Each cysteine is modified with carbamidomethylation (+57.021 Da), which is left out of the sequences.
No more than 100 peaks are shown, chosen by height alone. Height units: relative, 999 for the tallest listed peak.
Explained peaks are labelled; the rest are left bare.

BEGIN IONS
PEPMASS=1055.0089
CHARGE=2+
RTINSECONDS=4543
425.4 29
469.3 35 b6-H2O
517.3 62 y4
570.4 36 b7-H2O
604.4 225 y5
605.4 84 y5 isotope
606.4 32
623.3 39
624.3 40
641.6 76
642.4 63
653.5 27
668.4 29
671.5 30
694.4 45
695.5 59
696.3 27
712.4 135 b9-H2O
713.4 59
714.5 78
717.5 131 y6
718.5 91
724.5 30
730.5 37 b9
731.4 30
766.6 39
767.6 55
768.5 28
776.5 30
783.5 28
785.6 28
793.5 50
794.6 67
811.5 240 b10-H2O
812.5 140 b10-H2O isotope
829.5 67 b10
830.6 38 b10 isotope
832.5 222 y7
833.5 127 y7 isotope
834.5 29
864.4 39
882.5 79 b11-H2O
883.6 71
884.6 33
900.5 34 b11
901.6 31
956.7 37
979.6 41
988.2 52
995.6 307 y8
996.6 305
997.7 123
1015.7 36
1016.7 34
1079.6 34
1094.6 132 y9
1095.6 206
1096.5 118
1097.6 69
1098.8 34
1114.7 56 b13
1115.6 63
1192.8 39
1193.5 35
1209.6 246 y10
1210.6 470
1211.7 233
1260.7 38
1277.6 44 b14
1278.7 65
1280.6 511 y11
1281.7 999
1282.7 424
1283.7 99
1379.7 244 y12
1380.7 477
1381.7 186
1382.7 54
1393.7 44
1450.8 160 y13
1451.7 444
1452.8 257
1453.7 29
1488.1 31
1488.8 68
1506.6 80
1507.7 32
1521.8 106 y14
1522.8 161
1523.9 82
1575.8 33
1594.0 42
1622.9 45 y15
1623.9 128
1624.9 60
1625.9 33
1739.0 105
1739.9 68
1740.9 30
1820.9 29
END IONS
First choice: GTGGVDTAAVADVYDISNLDR
Conf.: 99%
PTMs: none
Chemical formula: C88H141N25O35
Matched intensity: 33%
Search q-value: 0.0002
Species: Gallus gallus
Neutral mass: 2108.003 Da
Order taken from the database: G1-D6, N18-R21

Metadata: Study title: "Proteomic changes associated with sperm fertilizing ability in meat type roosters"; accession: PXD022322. Sampled organism(s): Gallus gallus. Conditions of this sample: material: spermatozoa. Protease for the digest: trypsin. Instrument: LTQ Orbitrap Velos. Fragment tolerance: 0.5 m/z.